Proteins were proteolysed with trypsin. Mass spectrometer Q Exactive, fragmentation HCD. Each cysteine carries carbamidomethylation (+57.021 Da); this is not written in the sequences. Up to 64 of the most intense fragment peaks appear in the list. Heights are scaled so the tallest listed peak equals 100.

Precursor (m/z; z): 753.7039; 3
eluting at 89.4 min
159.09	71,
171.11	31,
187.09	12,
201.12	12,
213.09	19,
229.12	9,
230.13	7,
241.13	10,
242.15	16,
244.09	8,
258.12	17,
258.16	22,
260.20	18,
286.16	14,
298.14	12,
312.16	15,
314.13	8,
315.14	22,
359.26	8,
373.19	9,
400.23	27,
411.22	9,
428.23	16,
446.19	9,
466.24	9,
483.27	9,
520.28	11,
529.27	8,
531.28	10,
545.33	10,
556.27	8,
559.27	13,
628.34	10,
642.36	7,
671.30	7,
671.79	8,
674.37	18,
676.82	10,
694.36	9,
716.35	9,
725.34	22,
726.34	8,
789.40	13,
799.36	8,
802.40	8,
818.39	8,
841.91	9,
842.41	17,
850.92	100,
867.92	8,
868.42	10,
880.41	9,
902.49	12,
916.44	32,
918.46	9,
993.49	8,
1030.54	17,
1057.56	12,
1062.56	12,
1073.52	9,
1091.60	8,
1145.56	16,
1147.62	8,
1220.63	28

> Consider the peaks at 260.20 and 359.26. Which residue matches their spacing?
Delta = 99.06; match: valine (V) (residue mass 99.07).

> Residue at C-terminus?
Lysine (K)

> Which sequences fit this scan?
LGAWMPTDNKDGALDEGEVIK
Chance of being right: 99%

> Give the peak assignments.
y2 = 260.20, y3 = 359.26, y5 = 545.33, y6 = 674.37, y7 = 789.40, y8 = 902.49, y10 = 1030.54, y11 = 1145.56, y13^2+ = 694.36, y15^2+ = 802.40, y16^2+ = 850.92, y17^2+ = 916.44, y20^2+ = 1073.52, b2 = 171.11, b3 = 242.15, b4 = 428.23, b5 = 559.27, y16-H2O^2+ = 841.91, y16-NH3^2+ = 842.41, a4 = 400.23, a5 = 531.28, int. LD-CO = 201.12, int. LD = 229.12, int. AW-CO = 230.13, int. DGA = 244.09, int. AW = 258.12, int. PTD = 314.13, int. GAW = 315.14, int. GAWM = 446.19, int. PTDNK = 556.27, int. PTDNKD = 671.30, imm W = 159.09